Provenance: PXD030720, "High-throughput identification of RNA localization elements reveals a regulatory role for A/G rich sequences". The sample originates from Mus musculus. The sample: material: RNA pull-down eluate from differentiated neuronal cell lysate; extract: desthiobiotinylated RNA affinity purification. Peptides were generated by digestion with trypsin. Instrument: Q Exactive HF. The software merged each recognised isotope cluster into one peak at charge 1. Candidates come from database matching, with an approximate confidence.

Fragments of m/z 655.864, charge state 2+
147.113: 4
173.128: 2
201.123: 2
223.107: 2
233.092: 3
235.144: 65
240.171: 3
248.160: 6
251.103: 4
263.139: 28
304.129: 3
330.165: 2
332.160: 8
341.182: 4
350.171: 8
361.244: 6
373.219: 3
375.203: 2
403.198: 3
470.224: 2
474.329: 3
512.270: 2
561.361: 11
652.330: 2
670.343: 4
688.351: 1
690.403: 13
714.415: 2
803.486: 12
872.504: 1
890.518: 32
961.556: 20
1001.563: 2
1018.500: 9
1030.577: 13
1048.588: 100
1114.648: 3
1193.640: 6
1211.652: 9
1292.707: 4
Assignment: VYSASLESLLTK
Reliability: 99%
Other candidates: none in contention
Elemental formula: C59H99N13O20
Theoretical neutral mass: 1309.7129 Da
Intensity explained: 89%
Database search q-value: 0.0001
Source protein: Myb-binding protein 1A (Mybbp1a, Q7TPV4)
Location: 972-983
Neutral mass: 1309.713 Da
Stretches of unproven order: none
Fragment matches: [(147.11, "y1"), (248.16, "y2"), (361.24, "y3"), (474.33, "y4"), (561.36, "y5"), (690.40, "y6"), (803.49, "y7"), (890.52, "y8"), (961.56, "y9"), (1048.59, "y10"), (1211.65, "y11"), (263.14, "b2"), (350.17, "b3"), (872.50, "y8-H2O"), (1030.58, "y10-H2O"), (1193.64, "y11-H2O"), (332.16, "b3-H2O"), (403.20, "b4-H2O"), (235.14, "a2"), (173.13, "int SL-CO"), (201.12, "int SL"), (223.11, "int YS-CO"), (233.09, "int YS-H2O"), (251.10, "int YS"), (330.17, "int SLE")]